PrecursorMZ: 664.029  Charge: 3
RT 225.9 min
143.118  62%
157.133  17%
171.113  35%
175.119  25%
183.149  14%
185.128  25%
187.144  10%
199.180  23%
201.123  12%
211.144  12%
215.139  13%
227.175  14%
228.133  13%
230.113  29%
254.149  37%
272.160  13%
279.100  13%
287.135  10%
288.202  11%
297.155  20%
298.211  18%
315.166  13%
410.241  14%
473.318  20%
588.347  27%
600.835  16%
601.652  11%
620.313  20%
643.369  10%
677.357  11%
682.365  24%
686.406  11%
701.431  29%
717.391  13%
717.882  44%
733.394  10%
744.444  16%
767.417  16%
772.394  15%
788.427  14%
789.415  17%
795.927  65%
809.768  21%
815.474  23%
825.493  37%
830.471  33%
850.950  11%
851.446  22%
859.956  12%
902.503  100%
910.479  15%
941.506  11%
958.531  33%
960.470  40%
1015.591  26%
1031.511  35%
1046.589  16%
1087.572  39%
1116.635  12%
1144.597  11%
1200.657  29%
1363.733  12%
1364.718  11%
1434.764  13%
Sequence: GLTQGVAYLEQEIDK(+57.02)LR [strong, 90%]
Modifications: carbamidomethylation on K15
Monoisotopic mass: 1989.0531 Da
Matched intensity: 52%
Observed mass: 1989.065 Da
Peak annotations: 143.12 (a2) | 171.11 (b2) | 175.12 (y1) | 187.14 (internal LT-CO) | 215.14 (internal LT) | 228.13 (internal GVA) | 230.11 (internal TQ) | 254.15 (b3-H2O) | 272.16 (b3) | 287.14 (internal TQG) | 288.20 (y2) | 473.32 (y3) | 588.35 (y4) | 600.84 (y9²⁺) | 682.37 (y10²⁺) | 701.43 (y5) | 717.88 (y11²⁺) | 767.42 (y12²⁺) | 772.39 (b8-H2O) | 795.93 (y13²⁺) | 830.47 (y6) | 850.95 (y14-H2O²⁺) | 851.45 (y14-NH3²⁺) | 859.96 (y14²⁺) | 910.48 (y15²⁺) | 941.51 (y7-NH3) | 958.53 (y7) | 1087.57 (y8) | 1200.66 (y9) | 1434.76 (y11)

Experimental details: The digesting enzyme was trypsin. Fragment spectra were generated by HCD and measured on Q Exactive.